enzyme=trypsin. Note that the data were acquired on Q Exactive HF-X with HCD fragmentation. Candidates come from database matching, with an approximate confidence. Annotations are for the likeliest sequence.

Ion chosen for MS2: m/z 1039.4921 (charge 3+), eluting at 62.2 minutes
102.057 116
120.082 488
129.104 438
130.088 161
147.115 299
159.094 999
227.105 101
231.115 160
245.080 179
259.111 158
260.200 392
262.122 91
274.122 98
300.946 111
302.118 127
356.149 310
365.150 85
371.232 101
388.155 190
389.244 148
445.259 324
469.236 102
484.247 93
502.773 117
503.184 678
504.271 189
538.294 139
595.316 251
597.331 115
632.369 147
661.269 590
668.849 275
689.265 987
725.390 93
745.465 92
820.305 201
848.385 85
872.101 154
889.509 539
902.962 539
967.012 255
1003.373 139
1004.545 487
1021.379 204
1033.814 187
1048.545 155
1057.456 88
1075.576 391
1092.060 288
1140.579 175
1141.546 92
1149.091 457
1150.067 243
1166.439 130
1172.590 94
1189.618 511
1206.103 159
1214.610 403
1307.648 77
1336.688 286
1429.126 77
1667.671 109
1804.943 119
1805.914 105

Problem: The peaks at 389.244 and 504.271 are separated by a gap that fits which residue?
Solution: The residue matching the gap of 115.027 is aspartate (D), residue mass 115.027.

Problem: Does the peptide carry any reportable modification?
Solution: Yes. Present: cyclisation to pyroglutamate on the N-terminus.

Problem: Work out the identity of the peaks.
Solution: 147.115 (y1 +K); 260.200 (y2 +L); 389.244 (y3 +E); 504.271 (y4 +D); 632.369 (y5 +K); 889.509 (y8 +GSL); 445.259 (y8²⁺); 1004.545 (y9 +D); 502.773 (y9²⁺); 1075.576 (y10 +A); 538.294 (y10²⁺); 1189.618 (y11 +N); 595.316 (y11²⁺); 1336.688 (y12 +F); 668.849 (y12²⁺); 725.390 (y13²⁺ +L); 902.962 (y16²⁺ +PEE); 967.012 (y17²⁺ +K); 1048.545 (y18²⁺ +Y); 1092.060 (y19²⁺ +S); 1149.091 (y20²⁺ +N); 1214.610 (y21²⁺ +M); 1307.648 (y22²⁺ +W); 259.111 (b2 +(-17.03)-QF); 388.155 (b3 +E); 503.184 (b4 +D); 689.265 (b5 +W); 820.305 (b6 +M); 1021.379 (b8 +NS); 1429.126 (b24²⁺); 129.104 (y1-H2O); 130.088 (y1-NH3); 371.232 (y3-H2O); 1172.590 (y11-NH3); 1140.579 (y20-NH3²⁺); 1003.373 (b8-H2O); 1166.439 (b9-H2O); 231.115 (a2); 661.269 (a5); 1033.814 (precursor-NH3³⁺); 227.105 (int. PE); 245.080 (int. ED); 262.122 (int. FN); 274.122 (int. DW-CO); 302.118 (int. DW); 356.149 (int. PEE); 365.150 (int. NSY); 469.236 (int. PEEL); 484.247 (int. KPEE); 102.057 (imm. E); 120.082 (imm. F); 159.094 (imm. W)

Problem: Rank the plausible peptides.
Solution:
  (-17.03)-QFEDWMNSYKPEELFNADGSLKDELK [0.99]